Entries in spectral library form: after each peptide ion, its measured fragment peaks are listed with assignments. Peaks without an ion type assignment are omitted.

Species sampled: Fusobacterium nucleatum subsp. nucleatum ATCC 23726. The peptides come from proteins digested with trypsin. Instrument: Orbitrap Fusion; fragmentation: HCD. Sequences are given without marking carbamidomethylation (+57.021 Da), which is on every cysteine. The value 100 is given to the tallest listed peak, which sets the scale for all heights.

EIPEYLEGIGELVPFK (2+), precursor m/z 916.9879
<peaks>
147.113 (I=13) <y1>
187.072 (I=3) <int EG>
197.129 (I=6) <int VP>
199.109 (I=23) <int PE-CO>
215.140 (I=32) <a2>
217.135 (I=15) <int PF-CO>
227.104 (I=57) <int PE>
243.134 (I=6) <b2>
245.131 (I=15) <int PF>
276.174 (I=3) <y2-H2O>
277.160 (I=3) <y2-NH3>
294.184 (I=11) <y2>
300.159 (I=10) <int LEG>
390.170 (I=45) <int PEY>
391.238 (I=100) <y3>
413.245 (I=2) <int LEGI>
451.217 (I=5) <b4-H2O>
490.307 (I=13) <y4>
503.256 (I=11) <int IPEY>
603.389 (I=4) <y5>
614.280 (I=4) <b5-H2O>
632.301 (I=14) <b5>
789.457 (I=17) <y7>
902.528 (I=4) <y8>
959.571 (I=21) <y9>
1088.616 (I=19) <y10>
1101.560 (I=7) <b10>
1201.691 (I=15) <y11>
1364.757 (I=14) <y12>
1590.878 (I=6) <y14>
</peaks>
How sure: high

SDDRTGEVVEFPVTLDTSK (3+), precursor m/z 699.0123
<peaks>
169.133 (I=24) <int PV-CO>
171.149 (I=6) <int VV-CO>
187.145 (I=3) <int TL-CO>
197.129 (I=19) <int PV>
199.144 (I=4) <int VV>
201.124 (I=7) <int VT>
215.141 (I=5) <int TL>
217.133 (I=4) <int FP-CO>
229.119 (I=16) <int EV>
234.146 (I=8) <y2>
245.128 (I=4) <int FP>
280.167 (I=6) <int PVT-H2O>
298.177 (I=15) <int PVT>
335.194 (I=20) <y3>
381.157 (I=5) <b7(2+)>
430.737 (I=38) <y8(2+)>
432.213 (I=5) <y4-H2O>
450.222 (I=22) <y4>
480.225 (I=3) <b9(2+)>
504.276 (I=5) <y9(2+)>
526.290 (I=17) <int PVTLD>
563.307 (I=18) <y5>
609.328 (I=6) <y11-H2O(2+)>
627.341 (I=6) <int PVTLDT>
646.336 (I=5) <y6-H2O>
659.345 (I=4) <y12-NH3(2+)>
664.355 (I=71) <y6>
761.310 (I=84) <b7>
763.413 (I=32) <y7>
931.451 (I=16) <b17(2+)>
959.449 (I=42) <b9>
1007.537 (I=30) <y9>
1060.493 (I=23) <a10>
1088.489 (I=100) <b10>
1118.573 (I=7) <y10-H2O>
1136.570 (I=18) <y10>
1207.563 (I=17) <a11>
1235.565 (I=24) <b11>
</peaks>
How sure: high

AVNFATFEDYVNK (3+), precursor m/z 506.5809
<peaks>
129.102 (I=68) <y1-H2O>
130.086 (I=19) <y1-NH3>
136.075 (I=60) <imm(Y)>
143.118 (I=94) <a2>
144.119 (I=12) <a2 iso1>
147.112 (I=36) <y1>
171.113 (I=40) <b2>
221.129 (I=28) <int TF-CO>
234.123 (I=50) <int NF-CO>
244.132 (I=20) <y2-NH3>
245.078 (I=26) <int ED>
249.125 (I=18) <int TF>
261.156 (I=100) <y2>
262.119 (I=40) <int NF>
279.097 (I=30) <int DY>
285.155 (I=58) <b3>
360.226 (I=50) <y3>
408.139 (I=16) <int EDY>
432.224 (I=23) <b4>
523.290 (I=41) <y4>
586.290 (I=12) <b6-H2O>
638.319 (I=59) <y5>
749.338 (I=20) <y6-H2O>
767.362 (I=46) <y6>
914.418 (I=13) <y7>
</peaks>
How sure: high

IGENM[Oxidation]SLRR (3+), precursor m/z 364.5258
<peaks>
112.086 (I=10) <imm(R-NH3)>
143.117 (I=3) <a2>
158.092 (I=3) <y1-NH3>
171.112 (I=3) <b2>
175.118 (I=40) <y1>
222.654 (I=5) <y3(2+)>
257.661 (I=4) <y4-NH3(2+)>
266.171 (I=6) <y4(2+)>
314.194 (I=6) <y2-NH3>
396.715 (I=4) <y6(2+)>
427.277 (I=10) <y3-NH3>
457.746 (I=100) <y8-CH4SO(2+)>
489.744 (I=6) <y8(2+)>
514.311 (I=17) <y4-NH3>
531.341 (I=3) <y4>
614.367 (I=4) <y5-CH4SO>
</peaks>
How sure: high

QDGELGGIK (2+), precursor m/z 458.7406
<peaks>
101.071 (I=17) <a1>
102.055 (I=23) <imm(E)>
129.102 (I=59) <y1-H2O>
130.086 (I=45) <y1-NH3>
143.118 (I=7) <int LG-CO>
147.113 (I=76) <y1>
159.077 (I=8) <int GE-CO>
171.113 (I=4) <int LG>
187.072 (I=50) <int GE>
216.098 (I=6) <a2>
226.082 (I=15) <b2-H2O>
227.067 (I=35) <b2-NH3>
228.135 (I=13) <int LGG>
242.187 (I=4) <y2-H2O>
244.093 (I=6) <b2>
244.166 (I=11) <y5(2+)>
260.198 (I=17) <y2>
283.106 (I=7) <b3-H2O>
284.090 (I=11) <b3-NH3>
300.155 (I=4) <int GEL>
302.099 (I=10) <int DGE>
317.220 (I=22) <y3>
341.220 (I=4) <int LGGI>
374.241 (I=100) <y4>
412.150 (I=16) <b4-H2O>
413.135 (I=15) <b4-NH3>
449.736 (I=42) <prec-H2O(2+)>
487.326 (I=78) <y5>
525.233 (I=6) <b5-H2O>
582.256 (I=7) <b6-H2O>
598.356 (I=11) <y6-H2O>
616.370 (I=9) <y6>
639.274 (I=54) <b7-H2O>
673.390 (I=41) <y7>
752.361 (I=6) <b8-H2O>
770.403 (I=3) <y8-H2O>
788.419 (I=20) <y8>
</peaks>
How sure: high